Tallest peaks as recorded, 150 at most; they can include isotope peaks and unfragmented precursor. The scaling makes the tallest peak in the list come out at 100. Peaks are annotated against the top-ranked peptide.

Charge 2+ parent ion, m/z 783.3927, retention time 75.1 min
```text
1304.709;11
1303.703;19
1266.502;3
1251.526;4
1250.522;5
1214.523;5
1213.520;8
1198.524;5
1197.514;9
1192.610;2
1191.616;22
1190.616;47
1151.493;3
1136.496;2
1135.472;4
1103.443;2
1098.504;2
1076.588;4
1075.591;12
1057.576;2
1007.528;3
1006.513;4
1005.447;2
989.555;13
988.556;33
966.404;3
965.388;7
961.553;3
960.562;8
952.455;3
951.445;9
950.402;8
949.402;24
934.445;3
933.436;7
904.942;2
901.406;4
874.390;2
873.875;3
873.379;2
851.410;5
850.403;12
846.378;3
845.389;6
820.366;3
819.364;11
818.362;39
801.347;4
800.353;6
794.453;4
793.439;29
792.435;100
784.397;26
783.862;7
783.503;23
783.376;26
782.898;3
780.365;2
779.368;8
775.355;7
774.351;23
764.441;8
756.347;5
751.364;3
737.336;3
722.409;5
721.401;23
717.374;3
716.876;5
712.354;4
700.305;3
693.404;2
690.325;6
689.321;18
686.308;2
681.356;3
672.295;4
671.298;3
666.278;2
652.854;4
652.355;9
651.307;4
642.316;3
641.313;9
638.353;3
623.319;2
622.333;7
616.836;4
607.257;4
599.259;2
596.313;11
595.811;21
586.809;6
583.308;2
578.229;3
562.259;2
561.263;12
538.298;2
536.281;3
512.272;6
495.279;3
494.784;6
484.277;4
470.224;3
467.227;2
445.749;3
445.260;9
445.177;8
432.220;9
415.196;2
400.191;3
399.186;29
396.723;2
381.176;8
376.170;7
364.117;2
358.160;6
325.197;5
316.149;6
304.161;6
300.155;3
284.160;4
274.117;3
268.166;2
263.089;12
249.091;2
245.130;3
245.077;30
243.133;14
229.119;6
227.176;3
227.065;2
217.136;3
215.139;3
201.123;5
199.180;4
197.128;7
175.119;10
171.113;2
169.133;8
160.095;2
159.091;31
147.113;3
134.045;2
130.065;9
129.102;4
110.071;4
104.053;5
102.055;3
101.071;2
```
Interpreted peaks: 102.055 -> E immonium, 134.045 -> y1, 169.133 -> PV-CO internal, 197.128 -> PV internal, 201.123 -> EV-CO internal, 215.139 -> LE-CO internal, 229.119 -> EV internal, 243.133 -> LE internal, 245.077 -> y2-H2O, 263.089 -> y2, 268.166 -> VAP internal, 284.160 -> PVS internal, 316.149 -> SDL internal, 325.197 -> b3, 358.160 -> y3-H2O, 376.170 -> y3, 396.723 -> b8(2+), 399.186 -> PVSD internal, 400.191 -> PVSD internal iso1, 494.784 -> b10(2+), 512.272 -> PVSDL internal, 538.298 -> b11(2+), 578.229 -> y5, 586.809 -> b12-H2O(2+), 595.811 -> b12(2+), 596.313 -> b12(2+) iso1, 622.333 -> b6, 641.313 -> PVSDLE internal, 642.316 -> PVSDLE internal iso1, 652.355 -> b13(2+), 652.854 -> b13(2+) iso1, 693.404 -> a7, 716.876 -> b14(2+), 717.374 -> b14(2+) iso1, 721.401 -> b7, 722.409 -> b7 iso1, 756.347 -> y7-H2O, 764.441 -> a8, 774.351 -> y7, 775.355 -> y7 iso1, 792.435 -> b8, 793.439 -> b8 iso1, 845.389 -> y8, 960.562 -> a10, 988.556 -> b10, 989.555 -> b10 iso1, 1057.576 -> b11-H2O, 1075.591 -> b11, 1076.588 -> b11 iso1, 1190.616 -> b12, 1191.616 -> b12 iso1, 1192.610 -> b12 iso2, 1303.703 -> b13, 1304.709 -> b13 iso1
Matches:
1) APRPAEVAPVSDLED (99%)
Modified residues: none; Organism: Rhizobium johnstonii; Precursor neutral mass: 1564.771 Da; Order not fixed by the main ion series: A1-R3, P4-E6, P9-V10
Likely interfering peptide: IGEVHDGAATM[Oxidation]DWMEQEQER, 3+, precursor 783.33. Ions: 171.113 -> b2, 175.119 -> y1, 300.155 -> b3, 304.161 -> y2, 432.220 -> y3, 536.281 -> b5, 561.263 -> y4, 651.307 -> b6, 689.321 -> y5, 779.368 -> b8, 818.362 -> y6, 850.403 -> b9, 949.402 -> y7, 1213.520 -> b12

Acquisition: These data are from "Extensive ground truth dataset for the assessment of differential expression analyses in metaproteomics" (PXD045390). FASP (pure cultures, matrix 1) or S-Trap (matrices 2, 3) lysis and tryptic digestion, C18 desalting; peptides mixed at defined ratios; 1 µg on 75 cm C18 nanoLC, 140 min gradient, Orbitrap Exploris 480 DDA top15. Enzyme used for proteolysis: trypsin. Tandem mass spectra were obtained on Orbitrap Exploris 480 by means of HCD fragmentation.